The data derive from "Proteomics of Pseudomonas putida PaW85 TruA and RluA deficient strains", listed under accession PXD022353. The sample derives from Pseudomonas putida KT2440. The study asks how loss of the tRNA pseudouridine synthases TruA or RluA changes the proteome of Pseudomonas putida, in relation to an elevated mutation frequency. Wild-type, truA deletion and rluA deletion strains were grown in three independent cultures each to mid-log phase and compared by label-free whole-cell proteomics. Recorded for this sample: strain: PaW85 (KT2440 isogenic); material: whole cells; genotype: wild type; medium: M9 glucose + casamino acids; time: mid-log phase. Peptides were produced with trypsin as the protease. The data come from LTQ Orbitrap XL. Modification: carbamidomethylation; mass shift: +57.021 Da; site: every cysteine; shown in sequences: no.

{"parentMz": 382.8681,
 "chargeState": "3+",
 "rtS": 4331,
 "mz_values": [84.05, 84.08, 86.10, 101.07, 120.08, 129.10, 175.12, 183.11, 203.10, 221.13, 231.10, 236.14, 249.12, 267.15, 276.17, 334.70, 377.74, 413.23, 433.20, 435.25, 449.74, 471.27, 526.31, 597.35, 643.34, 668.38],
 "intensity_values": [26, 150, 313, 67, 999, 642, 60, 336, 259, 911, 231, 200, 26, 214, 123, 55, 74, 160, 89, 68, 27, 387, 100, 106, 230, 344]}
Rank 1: TFTEAALHTR
Estimated confidence: 0.99
Competing matches: none
Mods: none | Monoisotopic mass: 1145.5829 Da | Mass error: -0.4 ppm | Bond coverage: 7 of 9 | Protein: Uncharacterized protein (PP_5658, A0A140FWK7) | Observed mass: 1145.582 Da | Order not shown by the fragments: T1-F2, T3-E4
Interpreted peaks:
ion	m/z
imm. E-H2O	84.05
imm. L/I	86.10
imm. F	120.08
y1+	175.12
int TE-CO	203.10
a2+	221.13
int TE	231.10
b2+	249.12
y2+	276.17
y6++	334.70
y3+	413.23
y8++	449.74
y4+	526.31
y5+	597.35
y6+	668.38